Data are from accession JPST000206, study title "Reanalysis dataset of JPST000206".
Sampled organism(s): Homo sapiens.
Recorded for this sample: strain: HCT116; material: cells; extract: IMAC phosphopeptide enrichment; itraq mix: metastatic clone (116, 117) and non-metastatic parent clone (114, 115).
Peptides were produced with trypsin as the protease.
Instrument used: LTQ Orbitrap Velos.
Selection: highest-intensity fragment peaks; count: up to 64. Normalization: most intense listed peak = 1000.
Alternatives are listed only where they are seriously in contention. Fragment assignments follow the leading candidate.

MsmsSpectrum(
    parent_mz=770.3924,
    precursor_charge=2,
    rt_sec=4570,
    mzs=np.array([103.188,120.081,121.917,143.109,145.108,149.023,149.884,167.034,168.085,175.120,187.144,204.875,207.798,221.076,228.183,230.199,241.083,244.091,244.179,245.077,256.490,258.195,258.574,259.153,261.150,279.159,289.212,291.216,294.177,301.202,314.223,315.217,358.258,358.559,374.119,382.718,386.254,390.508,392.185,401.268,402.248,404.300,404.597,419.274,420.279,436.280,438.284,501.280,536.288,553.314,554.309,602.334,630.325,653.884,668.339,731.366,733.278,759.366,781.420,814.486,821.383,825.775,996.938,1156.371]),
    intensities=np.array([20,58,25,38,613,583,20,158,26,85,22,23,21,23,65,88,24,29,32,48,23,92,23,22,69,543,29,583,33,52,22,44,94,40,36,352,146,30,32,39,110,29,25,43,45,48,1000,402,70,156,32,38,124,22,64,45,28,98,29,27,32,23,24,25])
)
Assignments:
120.081	imm. F
145.108	whole tag
230.199	a1
244.091	int(GAD)
245.077	int(DE)
258.195	b1
291.216	y1
315.217	b2
358.258	a3
374.119	int(DEE)
386.254	b3
420.279	y2-18
438.284	y2
501.280	b4
536.288	y3-17
553.314	y3
554.309	y3 M+1
602.334	a5
630.325	b5
668.339	y4
731.366	a6
759.366	b6
781.420	y5
Possible sequences: {"[iTRAQ4plex]-IGADEEIDDFK[iTRAQ4plex]": "99%"}
Error: -0.4 ppm
Intensity explained: 57%
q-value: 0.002
Residues whose order the peaks leave open: none